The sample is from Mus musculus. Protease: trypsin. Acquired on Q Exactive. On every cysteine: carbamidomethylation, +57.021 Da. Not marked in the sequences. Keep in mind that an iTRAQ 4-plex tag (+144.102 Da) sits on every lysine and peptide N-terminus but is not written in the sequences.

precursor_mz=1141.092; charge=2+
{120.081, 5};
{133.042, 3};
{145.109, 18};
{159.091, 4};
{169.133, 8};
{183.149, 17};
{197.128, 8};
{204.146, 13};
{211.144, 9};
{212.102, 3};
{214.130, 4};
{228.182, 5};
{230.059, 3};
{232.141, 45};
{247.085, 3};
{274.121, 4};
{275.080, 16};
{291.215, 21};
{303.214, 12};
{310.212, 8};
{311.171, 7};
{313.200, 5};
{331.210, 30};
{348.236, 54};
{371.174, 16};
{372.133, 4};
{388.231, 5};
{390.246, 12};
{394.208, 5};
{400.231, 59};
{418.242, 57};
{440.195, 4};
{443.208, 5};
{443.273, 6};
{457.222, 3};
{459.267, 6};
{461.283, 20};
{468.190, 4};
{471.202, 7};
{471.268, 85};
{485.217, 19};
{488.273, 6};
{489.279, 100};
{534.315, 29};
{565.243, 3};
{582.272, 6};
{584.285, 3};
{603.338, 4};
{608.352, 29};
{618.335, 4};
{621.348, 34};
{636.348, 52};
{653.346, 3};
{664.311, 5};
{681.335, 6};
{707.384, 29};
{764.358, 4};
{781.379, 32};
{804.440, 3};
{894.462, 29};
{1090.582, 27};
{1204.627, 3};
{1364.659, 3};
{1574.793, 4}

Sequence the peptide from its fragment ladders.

Charge 2+ and m/z 1141.092 put the neutral mass of the precursor at 2280.169 Da.

From the C-terminus, the y series, with water plus one proton (19.018) as its origin:
y1 291.215: +272.197 = K(+144.10)
y2 348.236: +57.021 = G
y3 534.315: +186.079 = W
y4 621.348: +87.033 = S
y5 781.379: +160.031 = C(+57.02)
y6 894.462: +113.083 = L/I
y8 1090.582: +196.120 = a mass that would fit P + V
y9 1204.627: +114.045 = N
y10 1364.659: +160.032 = C(+57.02)
y12 1574.793: +210.134 = a mass that would fit L/I + P
MH+ minus the last y ion: 706.38 = an unread stretch

b series, reading in from the N-terminus, initial value a proton (1.007):
b1 232.141: +231.134 = S with the terminal +144.10
b2 331.210: +99.069 = V
b3 418.242: +87.032 = S
b4 489.279: +71.037 = A
b5 636.348: +147.069 = F
b6 707.384: +71.036 = A
b7 804.440: +97.056 = P

Across the two ladders, b 804.440 to the complement of y 1364.659: 113.09 = L/I

From these steps alone: SVSAFAPLCN[gap 196.120]LCSWGK. Any L could be I.

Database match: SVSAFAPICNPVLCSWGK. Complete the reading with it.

The gap of 196.120 is PV, calculated 196.121.
Peptide mass: 2280.164 Da (calculated).

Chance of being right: 0.99
Fragment assignments: 291.215 y1+; 348.236 y2+; 534.315 y3+; 621.348 y4+; 781.379 y5+; 894.462 y6+; 1090.582 y8+; 1204.627 y9+; 1364.659 y10+; 1574.793 y12+; 232.141 b1+; 331.210 b2+; 418.242 b3+; 489.279 b4+; 636.348 b5+; 707.384 b6+; 804.440 b7+; 603.338 y4-H2O+; 764.358 y5-NH3+; 313.200 b2-H2O+; 400.231 b3-H2O+; 471.268 b4-H2O+; 618.335 b5-H2O+; 204.146 a1+; 303.214 a2+; 390.246 a3+; 461.283 a4+; 608.352 a5+; 169.133 int PV-CO; 183.149 int PI-CO; 197.128 int PV; 211.144 int PI; 212.102 int NP; 247.085 int CN-CO; 274.121 int IC; 275.080 int CN; 310.212 int PVL; 311.171 int NPV; 371.174 int PIC; 372.133 int CNP; 471.202 int CNPV; 485.217 int PICN; 582.272 int PICNP; 681.335 int PICNPV; 120.081 imm. F; 133.042 imm. C(cam); 159.091 imm. W; 145.109 cleaved tag